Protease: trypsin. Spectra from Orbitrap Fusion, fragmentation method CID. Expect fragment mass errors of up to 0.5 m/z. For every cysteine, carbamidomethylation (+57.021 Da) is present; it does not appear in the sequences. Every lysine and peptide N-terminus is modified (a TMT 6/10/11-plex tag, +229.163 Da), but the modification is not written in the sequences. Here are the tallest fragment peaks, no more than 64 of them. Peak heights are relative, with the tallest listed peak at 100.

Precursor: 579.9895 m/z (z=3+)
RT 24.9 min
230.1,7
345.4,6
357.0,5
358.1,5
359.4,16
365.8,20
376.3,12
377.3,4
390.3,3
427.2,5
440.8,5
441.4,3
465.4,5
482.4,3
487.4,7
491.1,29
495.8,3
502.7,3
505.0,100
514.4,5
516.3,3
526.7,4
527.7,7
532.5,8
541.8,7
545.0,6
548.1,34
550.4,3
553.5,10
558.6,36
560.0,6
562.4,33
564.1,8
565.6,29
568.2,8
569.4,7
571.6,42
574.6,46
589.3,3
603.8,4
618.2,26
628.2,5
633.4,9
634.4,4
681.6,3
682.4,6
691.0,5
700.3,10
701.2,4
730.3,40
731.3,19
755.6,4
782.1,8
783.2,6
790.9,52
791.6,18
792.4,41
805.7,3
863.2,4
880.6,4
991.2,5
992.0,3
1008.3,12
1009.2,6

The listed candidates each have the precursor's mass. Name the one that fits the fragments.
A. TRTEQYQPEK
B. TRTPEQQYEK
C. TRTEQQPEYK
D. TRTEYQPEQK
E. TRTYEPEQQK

Answer D: TRTEYQPEQK. Match counts for b and y ions: 8 for A, 5 for B, 4 for C, 13 for D and 7 for E.

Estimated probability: 99%
Fragment annotation:
b(4)++ 359.4
y(4)++ 365.8
y(1) 376.3
y(1) 13C 377.3
b(5)++ 440.8
b(6)++ 505.0
b(7)++ 553.5
b(8)++ 618.2
y(3) 633.4
y(3) 13C 634.4
b(4)-NH3 700.3
b(4)-NH3 13C 701.2
y(4) 730.3
y(4) 13C 731.3
b(6) 1008.3
b(6) 13C 1009.2